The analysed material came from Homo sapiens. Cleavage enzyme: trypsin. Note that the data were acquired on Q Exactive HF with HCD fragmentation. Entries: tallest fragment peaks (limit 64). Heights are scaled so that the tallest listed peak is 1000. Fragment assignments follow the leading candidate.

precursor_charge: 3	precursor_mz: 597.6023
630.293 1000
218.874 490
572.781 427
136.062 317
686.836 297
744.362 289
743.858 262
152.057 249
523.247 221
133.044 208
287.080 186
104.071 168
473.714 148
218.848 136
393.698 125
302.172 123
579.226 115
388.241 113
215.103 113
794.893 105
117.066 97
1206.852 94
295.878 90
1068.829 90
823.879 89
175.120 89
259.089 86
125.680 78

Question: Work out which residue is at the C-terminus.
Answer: Arginine (R)

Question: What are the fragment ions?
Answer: y1 +R at 175.120; y3 +GR at 388.241; y7++ at 393.698; y8++ +C[+57.0215] at 473.714; y9++ +V at 523.247; y10++ +V at 572.781; y11++ +D at 630.293; y12++ +I at 686.836; y13++ +N at 743.858; y14++ +C[+57.0215] at 823.879; b3-H2O at 287.080; a2 at 117.066; DV internal at 215.103; Imm-C(cam) at 133.044; y13++ 13C at 744.362

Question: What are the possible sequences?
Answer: GSC[+57.0215]NIDVVC[+57.0215]PEGDGRR
How sure: almost certain